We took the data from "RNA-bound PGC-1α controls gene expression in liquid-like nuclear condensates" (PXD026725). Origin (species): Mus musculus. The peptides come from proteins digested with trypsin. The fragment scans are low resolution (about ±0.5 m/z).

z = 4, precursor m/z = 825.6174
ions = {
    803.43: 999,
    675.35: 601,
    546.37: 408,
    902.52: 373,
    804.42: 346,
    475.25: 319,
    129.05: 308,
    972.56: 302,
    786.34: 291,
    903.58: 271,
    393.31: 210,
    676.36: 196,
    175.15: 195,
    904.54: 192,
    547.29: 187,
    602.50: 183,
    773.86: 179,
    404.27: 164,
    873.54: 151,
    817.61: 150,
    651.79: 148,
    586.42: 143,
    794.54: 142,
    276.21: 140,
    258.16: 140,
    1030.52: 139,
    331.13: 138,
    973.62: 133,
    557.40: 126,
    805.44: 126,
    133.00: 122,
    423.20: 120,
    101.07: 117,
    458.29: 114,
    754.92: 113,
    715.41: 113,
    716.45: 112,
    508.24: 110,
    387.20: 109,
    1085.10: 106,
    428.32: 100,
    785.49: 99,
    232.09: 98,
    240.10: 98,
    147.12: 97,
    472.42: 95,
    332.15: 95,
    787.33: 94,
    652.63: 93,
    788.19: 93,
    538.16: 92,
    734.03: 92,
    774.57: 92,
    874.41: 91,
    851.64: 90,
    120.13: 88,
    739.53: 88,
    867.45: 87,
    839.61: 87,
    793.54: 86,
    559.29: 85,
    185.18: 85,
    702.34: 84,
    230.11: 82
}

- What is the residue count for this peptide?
  The peptide is 29 residues long.

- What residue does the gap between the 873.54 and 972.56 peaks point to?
  The peaks are 99.02 apart, matching valine (V) with residue mass 99.07.

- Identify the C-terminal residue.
  Arginine, written R.

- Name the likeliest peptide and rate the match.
  KKEAEESAVC(+57.02)AVEDMEC(+57.02)SDTQVQEAAQTR [99%]

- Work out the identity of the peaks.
  - 101.07: a1
- 129.05: b2(2+)
- 175.15: y1
- 258.16: y2-H2O
- 276.21: y2
- 387.20: y3-NH3
- 404.27: y3
- 458.29: y4-NH3
- 475.25: y4
- 546.37: y5
- 547.29: y5+i
- 586.42: b5
- 602.50: b11(2+)
- 675.35: y6
- 676.36: y6+i
- 715.41: b6
- 773.86: b14(2+)
- 785.49: b7-NH3 or y7-H2O
- 803.43: y7
- 804.42: y7+i
- 839.61: b15(2+)
- 873.54: b8
- 874.41: b8+i
- 902.52: y8
- 903.58: y8+i
- 972.56: b9
- 973.62: b9+i
- 1030.52: y9